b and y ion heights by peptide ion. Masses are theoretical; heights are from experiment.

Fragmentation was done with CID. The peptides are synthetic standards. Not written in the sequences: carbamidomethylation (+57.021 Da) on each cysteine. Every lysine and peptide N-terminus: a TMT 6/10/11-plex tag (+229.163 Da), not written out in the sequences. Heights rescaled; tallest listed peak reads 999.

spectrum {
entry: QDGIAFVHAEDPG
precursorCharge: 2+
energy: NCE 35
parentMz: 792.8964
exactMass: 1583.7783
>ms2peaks
473.2557(40) <b2>
549.3007(110) <b8++>
584.8193(90) <b9++>
625.2576(40) <y6>
643.3613(20) <b4>
649.3406(140) <b10++>
706.8540(999) <b11++>
714.3984(30) <b5>
724.3260(10) <y7>
755.3804(20) <b12++>
861.4668(60) <b6>
960.5352(140) <b7>
1097.5941(20) <b8>
1112.5371(20) <y11>
}

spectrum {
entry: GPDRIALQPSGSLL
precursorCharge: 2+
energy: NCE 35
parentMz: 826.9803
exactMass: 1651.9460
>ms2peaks
245.1860(10) <y2>
287.1917(20) <b1>
476.7925(40) <b7++>
499.2714(579) <b3>
540.8218(180) <b8++>
573.3243(649) <y6>
589.3481(80) <b9++>
632.8642(100) <b10++>
635.3617(10) <y12++>
655.3725(200) <b4>
661.3749(270) <b11++>
683.8881(160) <y13++>
701.3828(80) <y7>
704.8909(549) <b12++>
761.4330(999) <b13++>
768.4565(140) <b5>
814.4669(30) <y8>
839.4937(100) <b6>
885.5040(30) <y9>
952.5778(290) <b7>
998.5881(10) <y10>
1080.6364(879) <b8>
1154.6892(659) <y11>
1264.7211(50) <b10>
1321.7426(30) <b11>
1366.7689(50) <y13>
1408.7745(20) <b12>
}

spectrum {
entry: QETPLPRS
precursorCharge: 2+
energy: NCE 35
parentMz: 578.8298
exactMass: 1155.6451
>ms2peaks
358.2288(290) <b1>
359.2037(180) <y3>
472.2878(30) <y4>
487.2714(869) <b2>
526.3085(500) <b7++>
569.3406(529) <y5>
588.3190(280) <b3>
670.3882(739) <y6>
685.3718(30) <b4>
798.4559(999) <b5>
799.4308(759) <y7>
895.5087(20) <b6>
}